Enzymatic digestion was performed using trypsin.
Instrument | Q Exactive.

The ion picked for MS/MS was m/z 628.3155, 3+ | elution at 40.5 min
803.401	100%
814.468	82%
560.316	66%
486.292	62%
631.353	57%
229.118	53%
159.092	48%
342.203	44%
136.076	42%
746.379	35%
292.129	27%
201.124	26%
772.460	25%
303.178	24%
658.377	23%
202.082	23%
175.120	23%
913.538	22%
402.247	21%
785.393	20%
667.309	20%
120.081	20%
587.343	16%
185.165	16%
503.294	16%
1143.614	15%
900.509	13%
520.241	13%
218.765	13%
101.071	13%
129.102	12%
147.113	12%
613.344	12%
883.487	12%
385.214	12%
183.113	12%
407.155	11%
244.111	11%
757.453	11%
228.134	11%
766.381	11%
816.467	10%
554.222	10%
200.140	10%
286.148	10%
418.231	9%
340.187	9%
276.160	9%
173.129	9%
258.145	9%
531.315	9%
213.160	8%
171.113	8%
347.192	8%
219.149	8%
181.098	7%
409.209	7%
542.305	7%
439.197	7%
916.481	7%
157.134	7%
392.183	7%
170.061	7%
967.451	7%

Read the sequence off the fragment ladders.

The neutral mass of the precursor (m/z 628.3155, 3+) is 1881.925 Da.

Here is the y series, read from the C-terminus and starting from water plus a proton (19.018):
y1 175.120: +156.102 = R
y? 303.178: +128.058 = tentatively Q, or A + G, order unknown
y? 402.247: +99.069 = V
y? 503.294: +101.047 = T
y? 560.316: +57.022 = G
y? 631.353: +71.037 = A
y? 746.379: +115.026 = D
y? 803.401: +57.022 = G
y? 916.481: +113.080 = L/I
Gap from the last y ion to MH+: 966.45 = residues left unassigned

In the b series, reading runs from the N-terminus and begins at a proton (1.007):
b2 229.118: +228.111 = tentatively D + L/I, or E + V, or M + P, order unknown
b3 392.183: +163.065 = Y
b4 520.241: +128.058 = Q
b5 667.309: +147.068 = F
b6 766.381: +99.072 = V
b8 967.451: +201.070 = tentatively N + S, order unknown

These steps get as far as (228.111 Da)YQFV(201.070 Da)LGDAGTV(128.058 Da)R, leaving the gaps open. Leu and Ile weigh the same, so both are written L.

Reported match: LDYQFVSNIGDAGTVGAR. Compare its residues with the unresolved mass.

Gap 228.111 -> LD (228.111)
Gap 201.070 -> SN (201.075)
Gap 128.058 -> GA (128.059)
Calculated mass 1881.922 Da; observed 1881.925 Da.

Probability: 99%
Peak labels:
- y1 +R, 175.120
- y3 +GA, 303.178
- y4 +V, 402.247
- y5 +T, 503.294
- y6 +G, 560.316
- y7 +A, 631.353
- y8 +D, 746.379
- y9 +G, 803.401
- y10 +I, 916.481
- b2 +LD, 229.118
- b3 +Y, 392.183
- b4 +Q, 520.241
- b5 +F, 667.309
- b6 +V, 766.381
- b8 +SN, 967.451
- y3-NH3, 286.148
- y6-H2O, 542.305
- y7-H2O, 613.344
- y9-H2O, 785.393
- a2, 201.124
- int IG, 171.113
- int NI-CO, 200.140
- int SN, 202.082
- int NI, 228.134
- int GTV, 258.145
- int YQ, 292.129
- int DYQ, 407.155
- int YQF, 439.197
- int DYQF, 554.222
- Q immonium, 101.071
- F immonium, 120.081
- Y immonium, 136.076